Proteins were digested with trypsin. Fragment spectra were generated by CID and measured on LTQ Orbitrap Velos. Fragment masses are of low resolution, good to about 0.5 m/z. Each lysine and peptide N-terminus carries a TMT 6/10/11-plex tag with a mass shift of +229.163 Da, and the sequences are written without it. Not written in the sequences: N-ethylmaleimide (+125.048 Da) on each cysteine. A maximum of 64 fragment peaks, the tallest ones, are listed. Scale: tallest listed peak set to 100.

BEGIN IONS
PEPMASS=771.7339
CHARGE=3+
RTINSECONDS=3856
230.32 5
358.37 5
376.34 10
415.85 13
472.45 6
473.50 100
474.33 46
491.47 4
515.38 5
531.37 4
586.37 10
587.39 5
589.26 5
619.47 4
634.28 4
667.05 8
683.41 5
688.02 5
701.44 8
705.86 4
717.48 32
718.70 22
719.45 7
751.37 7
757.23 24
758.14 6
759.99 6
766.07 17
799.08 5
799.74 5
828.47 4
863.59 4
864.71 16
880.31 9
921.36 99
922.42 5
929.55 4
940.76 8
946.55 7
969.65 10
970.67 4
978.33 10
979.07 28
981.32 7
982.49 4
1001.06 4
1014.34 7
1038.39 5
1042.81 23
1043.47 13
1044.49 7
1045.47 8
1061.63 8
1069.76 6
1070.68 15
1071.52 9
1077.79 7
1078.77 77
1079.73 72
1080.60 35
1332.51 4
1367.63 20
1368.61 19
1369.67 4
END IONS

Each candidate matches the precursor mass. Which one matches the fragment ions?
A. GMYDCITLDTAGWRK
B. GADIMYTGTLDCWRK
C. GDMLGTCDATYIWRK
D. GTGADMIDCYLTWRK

B, peptide GADIMYTGTLDCWRK. Count of matched b and y ions: 6 for A, 22 for B, 5 for C and 5 for D.

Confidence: 0.99
Ion assignments: y(1) = 376.34; b(3) = 473.50; b(7)^2+ = 491.47; y(2)-17 = 515.38; y(5)^2+ = 531.37; b(4) = 586.37; b(4) isotope = 587.39; y(8)^2+ = 667.05; y(3)-17 = 701.44; b(5) or y(9)^2+ = 717.48; parent-18^3+ = 766.07; y(11)^2+ = 864.71; b(6) = 880.31; y(12)^2+ = 921.36; y(4)-17 = 929.55; y(4) = 946.55; b(14)^2+ or y(13)-18^2+ = 969.65; y(13)^2+ = 978.33; y(14)^2+ = 1014.34; b(8) = 1038.39; y(5)-18 = 1043.47; y(5) = 1061.63; b(11) = 1367.63; b(11) isotope = 1368.61